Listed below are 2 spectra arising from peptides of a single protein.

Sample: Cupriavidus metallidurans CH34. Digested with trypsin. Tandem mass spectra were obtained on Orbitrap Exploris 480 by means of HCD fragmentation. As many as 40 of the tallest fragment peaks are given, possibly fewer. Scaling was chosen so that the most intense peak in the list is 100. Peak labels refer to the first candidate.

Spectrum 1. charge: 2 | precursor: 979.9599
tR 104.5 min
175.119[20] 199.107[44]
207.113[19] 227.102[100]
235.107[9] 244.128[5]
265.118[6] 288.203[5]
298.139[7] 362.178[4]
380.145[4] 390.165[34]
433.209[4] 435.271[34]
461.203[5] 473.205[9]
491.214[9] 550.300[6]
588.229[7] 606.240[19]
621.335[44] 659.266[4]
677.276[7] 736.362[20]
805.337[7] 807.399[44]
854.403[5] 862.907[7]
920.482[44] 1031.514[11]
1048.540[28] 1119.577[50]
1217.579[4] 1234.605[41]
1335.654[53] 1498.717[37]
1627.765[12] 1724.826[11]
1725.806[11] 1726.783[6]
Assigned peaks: 175.119 [y1 +R]; 288.203 [y2 +L]; 435.271 [y3 +F]; 550.300 [y4 +D]; 621.335 [y5 +A]; 736.362 [y6 +D]; 807.399 [y7 +A]; 920.482 [y8 +L]; 1048.540 [y9 +Q]; 1119.577 [y10 +A]; 1234.605 [y11 +D]; 1335.654 [y12 +T]; 1498.717 [y13 +Y]; 1627.765 [y14 +E]; 862.907 [y15(2+) +P]; 235.107 [b2 +YA]; 461.203 [b4 +PE]; 1031.514 [y9-NH3]; 1217.579 [y11-NH3]; 854.403 [y15-NH3(2+)]; 207.113 [a2]; 433.209 [a4]; 199.107 [int PE-CO]; 227.102 [int PE]; 265.118 [int YT]; 298.139 [int APE]; 380.145 [int YTD]; 390.165 [int PEY]; 491.214 [int PEYT]; 606.240 [int PEYTD]; 677.276 [int PEYTDA]
Match: YAPEYTDAQLADADFLR
Confidence in the match: very strong, 99%

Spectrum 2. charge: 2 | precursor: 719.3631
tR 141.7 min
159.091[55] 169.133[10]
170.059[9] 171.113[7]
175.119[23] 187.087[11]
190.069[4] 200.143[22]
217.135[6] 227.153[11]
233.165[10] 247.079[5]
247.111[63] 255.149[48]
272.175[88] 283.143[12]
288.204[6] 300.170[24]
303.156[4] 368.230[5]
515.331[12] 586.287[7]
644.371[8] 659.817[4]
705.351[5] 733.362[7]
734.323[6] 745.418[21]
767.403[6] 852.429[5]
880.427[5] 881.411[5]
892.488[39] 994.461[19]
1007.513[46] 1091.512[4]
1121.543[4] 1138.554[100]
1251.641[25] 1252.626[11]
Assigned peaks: 175.119 [y1 +R]; 288.204 [y2 +I]; 515.331 [y4 +NL]; 644.371 [y5 +E]; 745.418 [y6 +T]; 892.488 [y7 +F]; 1007.513 [y8 +D]; 1138.554 [y9 +M]; 1251.641 [y10 +L]; 300.170 [b2 +WL]; 272.175 [a2]; 159.091 [imm W]
Match: WLMDFTENLIR
Confidence in the match: very strong, 99%

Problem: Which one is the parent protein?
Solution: Lysine--tRNA ligase (lysS, Q1LPK6).

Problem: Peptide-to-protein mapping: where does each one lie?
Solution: WLMDFTENLIR (294-304), YAPEYTDAQLADADFLR (341-357).

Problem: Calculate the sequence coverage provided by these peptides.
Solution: They account for 28 of the protein's 515 residues (5%).